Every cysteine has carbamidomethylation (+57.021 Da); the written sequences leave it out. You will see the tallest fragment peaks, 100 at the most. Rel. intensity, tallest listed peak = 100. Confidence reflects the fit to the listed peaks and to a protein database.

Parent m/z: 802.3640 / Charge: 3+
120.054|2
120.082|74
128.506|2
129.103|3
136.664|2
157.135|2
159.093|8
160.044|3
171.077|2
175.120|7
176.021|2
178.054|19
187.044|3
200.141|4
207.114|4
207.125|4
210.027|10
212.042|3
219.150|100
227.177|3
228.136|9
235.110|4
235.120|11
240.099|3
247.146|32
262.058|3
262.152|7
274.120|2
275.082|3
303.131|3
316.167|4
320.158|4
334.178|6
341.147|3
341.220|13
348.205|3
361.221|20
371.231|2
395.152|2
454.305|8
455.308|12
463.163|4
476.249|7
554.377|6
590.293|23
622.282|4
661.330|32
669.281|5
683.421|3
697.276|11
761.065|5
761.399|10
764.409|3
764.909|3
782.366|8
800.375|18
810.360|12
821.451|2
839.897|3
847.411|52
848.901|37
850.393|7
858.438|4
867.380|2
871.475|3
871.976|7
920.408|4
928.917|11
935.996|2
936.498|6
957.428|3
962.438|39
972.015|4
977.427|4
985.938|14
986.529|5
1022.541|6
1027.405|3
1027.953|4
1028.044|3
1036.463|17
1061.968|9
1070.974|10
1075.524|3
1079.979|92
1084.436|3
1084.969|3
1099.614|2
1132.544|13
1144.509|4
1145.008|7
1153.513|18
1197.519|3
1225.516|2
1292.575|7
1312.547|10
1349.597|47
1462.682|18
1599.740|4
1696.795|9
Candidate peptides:
#1 VFSTNCPHLGCGIDWANDVSR (confident, 99%)
Modified residues: only the fixed ones
Calculated mass: 2404.0688 Da
Matched intensity: 74%
Measured neutral mass: 2404.070 Da
Assignments:
m/z 120.082: imm F
m/z 159.093: imm W
m/z 175.120: y1
m/z 207.114: internal FS-CO
m/z 207.125: internal PH-CO
m/z 219.150: a2
m/z 235.110: internal FS
m/z 235.120: internal PH
m/z 247.146: b2
m/z 262.152: y2
m/z 275.082: internal NC
m/z 303.131: internal STN
m/z 316.167: b3-H2O
m/z 334.178: b3
m/z 348.205: internal PHL
m/z 361.221: y3
m/z 395.152: internal CPH
m/z 463.163: internal STNC
m/z 476.249: y4
m/z 590.293: y5
m/z 622.282: internal PHLGCG
m/z 661.330: y6
m/z 800.375: y14²⁺
m/z 839.897: y15-H2O²⁺
m/z 847.411: y7
m/z 848.901: y15²⁺
m/z 920.408: y16-NH3²⁺
m/z 928.917: y16²⁺
m/z 962.438: y8
m/z 977.427: y17-NH3²⁺
m/z 985.938: y17²⁺
m/z 1027.953: y18-NH3²⁺
m/z 1036.463: y18²⁺
m/z 1070.974: y19-H2O²⁺
m/z 1075.524: y9
m/z 1079.979: y19²⁺
m/z 1132.544: y10
m/z 1144.509: y20-H2O²⁺
m/z 1145.008: y20-NH3²⁺
m/z 1153.513: y20²⁺
m/z 1292.575: y11
m/z 1349.597: y12
m/z 1462.682: y13
m/z 1599.740: y14
m/z 1696.795: y15

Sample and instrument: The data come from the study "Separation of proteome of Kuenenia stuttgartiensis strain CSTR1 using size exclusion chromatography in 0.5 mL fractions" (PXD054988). Species sampled: Candidatus Kuenenia stuttgartensis. The sample: run type: fraction series; strain: CSTR1; material: cell extract; extract: size exclusion fraction F3 (0.5 mL); fraction: F3. Cleaved with trypsin. Instrument = Orbitrap Fusion; fragmentation = HCD.